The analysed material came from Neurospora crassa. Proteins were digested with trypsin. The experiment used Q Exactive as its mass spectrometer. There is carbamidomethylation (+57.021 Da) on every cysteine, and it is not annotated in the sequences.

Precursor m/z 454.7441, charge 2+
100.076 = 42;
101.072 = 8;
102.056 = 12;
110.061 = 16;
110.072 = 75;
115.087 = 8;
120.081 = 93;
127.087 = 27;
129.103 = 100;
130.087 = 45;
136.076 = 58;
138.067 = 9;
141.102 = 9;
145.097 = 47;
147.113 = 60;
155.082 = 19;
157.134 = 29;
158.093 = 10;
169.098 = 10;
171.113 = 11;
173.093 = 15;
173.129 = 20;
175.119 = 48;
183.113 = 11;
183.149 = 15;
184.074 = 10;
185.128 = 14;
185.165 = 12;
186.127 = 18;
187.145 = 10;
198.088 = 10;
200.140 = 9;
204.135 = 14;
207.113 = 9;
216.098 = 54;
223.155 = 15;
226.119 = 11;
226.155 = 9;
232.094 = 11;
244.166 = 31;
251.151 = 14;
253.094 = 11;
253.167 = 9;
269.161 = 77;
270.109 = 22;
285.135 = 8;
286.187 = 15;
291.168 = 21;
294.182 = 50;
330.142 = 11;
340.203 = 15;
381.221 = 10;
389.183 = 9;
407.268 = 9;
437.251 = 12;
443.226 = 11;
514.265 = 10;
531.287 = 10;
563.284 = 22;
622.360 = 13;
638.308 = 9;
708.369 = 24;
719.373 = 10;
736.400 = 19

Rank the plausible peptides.
ATNTNIFK [0.99]

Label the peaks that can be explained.
120.08: F immonium, 129.10: y1-18, 130.09: y1-17, 145.10: a2, 147.11: y1, 155.08: b2-18, 173.09: b2, 270.11: b3-17, 294.18: y2, 330.14: NTN internal, 407.27: y3, 443.23: NTNI internal, 622.36: y5, 719.37: y6-17, 736.40: y6

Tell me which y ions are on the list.
y1, y2, y3, y5 and y6.

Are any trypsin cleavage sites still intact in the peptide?
Missed sites: 0.

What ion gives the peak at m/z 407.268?
m/z 407.268 corresponds to y3, i.e. the last 3 residues (IFK), charge 1+.